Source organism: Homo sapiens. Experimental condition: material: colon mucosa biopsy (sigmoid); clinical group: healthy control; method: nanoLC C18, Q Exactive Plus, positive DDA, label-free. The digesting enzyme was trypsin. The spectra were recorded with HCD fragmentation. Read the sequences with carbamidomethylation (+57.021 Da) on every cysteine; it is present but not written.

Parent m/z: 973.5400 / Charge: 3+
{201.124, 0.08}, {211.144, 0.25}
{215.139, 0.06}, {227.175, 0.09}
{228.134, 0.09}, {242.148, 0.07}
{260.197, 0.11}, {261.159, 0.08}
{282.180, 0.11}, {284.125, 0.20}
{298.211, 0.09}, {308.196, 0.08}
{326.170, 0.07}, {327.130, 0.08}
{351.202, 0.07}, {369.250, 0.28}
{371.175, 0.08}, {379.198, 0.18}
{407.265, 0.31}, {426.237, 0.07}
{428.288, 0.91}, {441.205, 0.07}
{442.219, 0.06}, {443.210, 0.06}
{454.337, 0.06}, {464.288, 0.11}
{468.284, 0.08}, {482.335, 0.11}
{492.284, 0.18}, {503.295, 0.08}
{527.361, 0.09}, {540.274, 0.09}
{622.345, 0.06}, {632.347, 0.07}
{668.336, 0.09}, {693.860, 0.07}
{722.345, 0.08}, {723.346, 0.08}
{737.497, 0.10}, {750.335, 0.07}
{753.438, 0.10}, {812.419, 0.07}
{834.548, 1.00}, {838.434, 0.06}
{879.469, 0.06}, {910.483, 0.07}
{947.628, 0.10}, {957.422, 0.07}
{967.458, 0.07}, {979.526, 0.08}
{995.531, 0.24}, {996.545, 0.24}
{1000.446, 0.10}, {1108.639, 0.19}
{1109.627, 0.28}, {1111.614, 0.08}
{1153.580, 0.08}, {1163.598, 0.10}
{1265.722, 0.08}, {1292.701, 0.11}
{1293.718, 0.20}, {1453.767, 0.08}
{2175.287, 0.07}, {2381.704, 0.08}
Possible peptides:
* LIAALSTPSQQ(+0.98)VQESVASCLPPLVPAIK | less likely
* LIAALSTPSQ(+0.98)QVQESVASCLPPLVPAIK | less likely
* LIAALSTPSQQVQESVASCLPPLVPAIK as its M+1 isotope | less likely
Source protein: Stalled ribosome sensor GCN1 (GCN1, Q92616); Location: 1344-1371; Neutral mass: 2917.598 Da
Ion assignments, taking the likeliest candidate:
- 227.175: b2+
- 260.197: y2+
- 282.180: int(PAI)
- 298.211: b3+
- 308.196: int(LPP)
- 369.250: b4+
- 371.175: int(CLP)
- 407.265: int(PPLV)
- 428.288: y4+
- 454.337: a5+
- 482.335: b5+
- 527.361: y5+
- 737.497: y7+
- 834.548: y8+
- 947.628: y9+
- 1111.614: b11+
- 1265.722: y12+